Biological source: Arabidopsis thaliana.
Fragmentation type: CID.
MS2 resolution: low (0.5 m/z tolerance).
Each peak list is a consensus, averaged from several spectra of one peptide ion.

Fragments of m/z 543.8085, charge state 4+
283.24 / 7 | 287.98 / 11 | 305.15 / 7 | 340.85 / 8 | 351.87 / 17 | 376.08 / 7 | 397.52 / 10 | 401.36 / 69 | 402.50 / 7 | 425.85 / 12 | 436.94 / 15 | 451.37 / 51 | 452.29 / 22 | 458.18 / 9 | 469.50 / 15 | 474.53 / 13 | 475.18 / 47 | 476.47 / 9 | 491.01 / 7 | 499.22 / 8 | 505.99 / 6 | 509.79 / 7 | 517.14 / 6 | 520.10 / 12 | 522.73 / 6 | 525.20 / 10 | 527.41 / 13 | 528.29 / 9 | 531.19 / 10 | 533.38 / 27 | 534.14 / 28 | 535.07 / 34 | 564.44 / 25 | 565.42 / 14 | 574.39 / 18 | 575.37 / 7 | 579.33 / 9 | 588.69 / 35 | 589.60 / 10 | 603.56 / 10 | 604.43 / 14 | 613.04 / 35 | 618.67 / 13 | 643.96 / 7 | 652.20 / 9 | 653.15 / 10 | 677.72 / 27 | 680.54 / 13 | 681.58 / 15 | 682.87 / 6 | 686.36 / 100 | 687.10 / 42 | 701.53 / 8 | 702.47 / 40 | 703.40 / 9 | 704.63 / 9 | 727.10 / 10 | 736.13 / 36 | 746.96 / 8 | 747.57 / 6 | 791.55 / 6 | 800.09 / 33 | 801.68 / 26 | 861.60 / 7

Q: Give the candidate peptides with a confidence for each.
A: (itraq8)-AVVQVFEGTSGIDNK(itraq8) - 99%

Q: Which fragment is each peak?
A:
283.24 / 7 y2++ | 287.98 / 11 n/a | 305.15 / 7 n/a | 340.85 / 8 y3++ | 351.87 / 17 n/a | 376.08 / 7 n/a | 397.52 / 10 n/a | 401.36 / 69 n/a | 402.50 / 7 n/a | 425.85 / 12 y5++ | 436.94 / 15 n/a | 451.37 / 51 y1 | 452.29 / 22 n/a | 458.18 / 9 n/a | 469.50 / 15 y6++ | 474.53 / 13 n/a | 475.18 / 47 n/a | 476.47 / 9 n/a | 491.01 / 7 n/a | 499.22 / 8 n/a | 505.99 / 6 n/a | 509.79 / 7 n/a | 517.14 / 6 n/a | 520.10 / 12 y7++ | 522.73 / 6 n/a | 525.20 / 10 n/a | 527.41 / 13 n/a | 528.29 / 9 n/a | 531.19 / 10 n/a | 533.38 / 27 n/a | 534.14 / 28 n/a | 535.07 / 34 n/a | 564.44 / 25 n/a | 565.42 / 14 y2 | 574.39 / 18 b3 | 575.37 / 7 b3 iso1 | 579.33 / 9 n/a | 588.69 / 35 n/a | 589.60 / 10 n/a | 603.56 / 10 n/a | 604.43 / 14 n/a | 613.04 / 35 y9++ | 618.67 / 13 b9++ | 643.96 / 7 n/a | 652.20 / 9 n/a | 653.15 / 10 n/a | 677.72 / 27 n/a | 680.54 / 13 y3 | 681.58 / 15 b11-H2O++ | 682.87 / 6 n/a | 686.36 / 100 y10++ | 687.10 / 42 n/a | 701.53 / 8 n/a | 702.47 / 40 b4 | 703.40 / 9 b4 iso1 | 704.63 / 9 n/a | 727.10 / 10 n/a | 736.13 / 36 y11++ | 746.96 / 8 b12++ | 747.57 / 6 n/a | 791.55 / 6 n/a | 800.09 / 33 y12++ | 801.68 / 26 b5 | 861.60 / 7 b14++